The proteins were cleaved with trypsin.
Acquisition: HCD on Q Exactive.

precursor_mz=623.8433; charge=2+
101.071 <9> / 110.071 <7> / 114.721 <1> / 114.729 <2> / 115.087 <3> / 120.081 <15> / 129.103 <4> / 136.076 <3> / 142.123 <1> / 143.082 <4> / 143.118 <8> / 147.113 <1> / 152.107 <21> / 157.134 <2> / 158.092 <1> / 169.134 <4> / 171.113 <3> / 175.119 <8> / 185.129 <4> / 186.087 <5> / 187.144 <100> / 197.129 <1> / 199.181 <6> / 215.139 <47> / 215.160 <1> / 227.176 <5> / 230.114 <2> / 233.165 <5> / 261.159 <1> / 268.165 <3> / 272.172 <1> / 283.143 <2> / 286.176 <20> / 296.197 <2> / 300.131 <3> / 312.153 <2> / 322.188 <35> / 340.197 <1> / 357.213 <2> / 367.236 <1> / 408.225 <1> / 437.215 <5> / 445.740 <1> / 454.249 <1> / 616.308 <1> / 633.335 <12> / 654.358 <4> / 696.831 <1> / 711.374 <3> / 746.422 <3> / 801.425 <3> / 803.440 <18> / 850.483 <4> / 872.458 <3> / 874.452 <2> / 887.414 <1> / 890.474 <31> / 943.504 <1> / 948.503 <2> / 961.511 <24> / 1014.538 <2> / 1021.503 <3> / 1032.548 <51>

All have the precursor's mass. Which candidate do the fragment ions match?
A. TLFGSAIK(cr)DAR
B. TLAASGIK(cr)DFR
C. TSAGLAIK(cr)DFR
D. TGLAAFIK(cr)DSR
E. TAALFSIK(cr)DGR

B (TLAASGIK(cr)DFR).

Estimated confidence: 0.99
Interpreted peaks:
y1 175.12
y2 322.19
y3 437.22
y4 633.34
y5 746.42
y6 803.44
y7 890.47
y7++ 445.74
y8 961.51
y9 1032.55
b2 215.14
b3 286.18
b4 357.21
y1-NH3 158.09
y4-NH3 616.31
y7-H2O 872.46
y8-H2O 943.50
y9-H2O 1014.54
b2-H2O 197.13
b3-H2O 268.17
b9-H2O++ 454.25
a2 187.14
int AA-CO 115.09
int AA 143.08
int GI-CO 143.12
int LA-CO 157.13
int GI 171.11
int LA 185.13
int AAS 230.11
int K(cr)D 312.15
int GIK(cr) 367.24
imm(F) 120.08